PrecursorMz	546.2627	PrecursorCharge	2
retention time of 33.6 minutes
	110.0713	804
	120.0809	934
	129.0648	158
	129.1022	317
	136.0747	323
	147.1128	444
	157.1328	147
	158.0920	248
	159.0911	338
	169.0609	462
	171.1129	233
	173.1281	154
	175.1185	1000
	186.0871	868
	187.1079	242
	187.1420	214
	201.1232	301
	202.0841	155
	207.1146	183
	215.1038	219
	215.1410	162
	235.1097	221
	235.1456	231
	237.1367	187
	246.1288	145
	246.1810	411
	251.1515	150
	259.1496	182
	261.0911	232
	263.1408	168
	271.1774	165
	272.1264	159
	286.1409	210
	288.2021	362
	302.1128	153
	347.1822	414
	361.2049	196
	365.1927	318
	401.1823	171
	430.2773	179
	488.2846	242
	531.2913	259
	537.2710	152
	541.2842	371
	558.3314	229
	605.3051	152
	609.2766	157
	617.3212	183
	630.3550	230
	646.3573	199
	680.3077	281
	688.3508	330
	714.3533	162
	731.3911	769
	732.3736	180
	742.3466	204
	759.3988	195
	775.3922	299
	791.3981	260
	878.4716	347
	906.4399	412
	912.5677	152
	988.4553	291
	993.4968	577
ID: GQMEVWDVK
Probability correct: 99%
Theoretical neutral mass: 1090.5117 Da | Precursor error: -0.8 ppm | Measured neutral mass: 1090.511 Da
Fragment ions:
	110.0713	804 ?
	120.0809	934 ?
	129.0648	158 ?
	129.1022	317 y1-18
	136.0747	323 ?
	147.1128	444 y1
	157.1328	147 ?
	158.0920	248 a2
	159.0911	338 imm(W)
	169.0609	462 b2-17
	171.1129	233 ?
	173.1281	154 ?
	175.1185	1000 ?
	186.0871	868 b2
	187.1079	242 ?
	187.1420	214 ?
	201.1232	301 ?
	202.0841	155 ?
	207.1146	183 ?
	215.1038	219 ?
	215.1410	162 ?
	235.1097	221 ?
	235.1456	231 ?
	237.1367	187 ?
	246.1288	145 ?
	246.1810	411 y2
	251.1515	150 ?
	259.1496	182 ?
	261.0911	232 ?
	263.1408	168 ?
	271.1774	165 ?
	272.1264	159 ?
	286.1409	210 ?
	288.2021	362 ?
	302.1128	153 ?
	347.1822	414 ?
	361.2049	196 y3
	365.1927	318 ?
	401.1823	171 int(VWD)
	430.2773	179 ?
	488.2846	242 ?
	531.2913	259 ?
	537.2710	152 ?
	541.2842	371 ?
	558.3314	229 ?
	605.3051	152 ?
	609.2766	157 ?
	617.3212	183 ?
	630.3550	230 ?
	646.3573	199 y5
	680.3077	281 ?
	688.3508	330 ?
	714.3533	162 ?
	731.3911	769 ?
	732.3736	180 ?
	742.3466	204 ?
	759.3988	195 ?
	775.3922	299 y6
	791.3981	260 ?
	878.4716	347 ?
	906.4399	412 y7
	912.5677	152 ?
	988.4553	291 ?
	993.4968	577 ?

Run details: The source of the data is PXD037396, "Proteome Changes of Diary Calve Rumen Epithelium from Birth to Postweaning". The sample was obtained from Bos taurus. Sample details: strain: Holstein; material: rumen epithelium. enzyme=trypsin. How were the spectra acquired? On Q Exactive HF, using HCD.